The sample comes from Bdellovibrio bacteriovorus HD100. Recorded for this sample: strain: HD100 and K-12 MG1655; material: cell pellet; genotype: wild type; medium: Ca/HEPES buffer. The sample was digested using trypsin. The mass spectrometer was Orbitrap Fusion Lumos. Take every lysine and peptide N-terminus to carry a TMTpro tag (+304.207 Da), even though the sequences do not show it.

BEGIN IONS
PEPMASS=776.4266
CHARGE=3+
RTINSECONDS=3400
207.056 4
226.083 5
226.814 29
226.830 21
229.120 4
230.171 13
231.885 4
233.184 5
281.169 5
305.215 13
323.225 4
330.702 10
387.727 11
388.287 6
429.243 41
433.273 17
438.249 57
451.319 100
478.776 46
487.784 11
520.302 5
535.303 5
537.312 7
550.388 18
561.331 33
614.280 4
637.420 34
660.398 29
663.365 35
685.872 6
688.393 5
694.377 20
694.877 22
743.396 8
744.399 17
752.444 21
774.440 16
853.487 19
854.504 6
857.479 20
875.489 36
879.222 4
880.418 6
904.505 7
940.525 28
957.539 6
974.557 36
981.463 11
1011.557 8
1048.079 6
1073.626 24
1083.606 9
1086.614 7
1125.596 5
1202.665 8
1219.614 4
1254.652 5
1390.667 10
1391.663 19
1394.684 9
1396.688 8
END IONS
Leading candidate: QQVNTVVENASTDSVK
Match probability: 99%
Modified residues: only the fixed ones
Calculated monoisotopic mass: 2326.2625 Da
Precursor error: -2.0 ppm
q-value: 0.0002
Protein match: Putative regulator for granula-associated protein (Bd0223, Q6MR75)
Organism: Bdellovibrio bacteriovorus
Order taken from the database: none
Interpreted peaks:
229.120  internal-VE
305.215  cleaved tag
433.273  b(1)
451.319  y(1)
550.388  y(2)
561.331  b(2)
637.420  y(3)
660.398  b(3)
752.444  y(4)
774.440  b(4)
853.487  y(5)
857.479  b(5)-H2O
875.489  b(5)
940.525  y(6)
957.539  b(6)-NH3
974.557  b(6)
1011.557  y(7)
1073.626  b(7)
1125.596  y(8)
1202.665  b(8)
1254.652  y(9)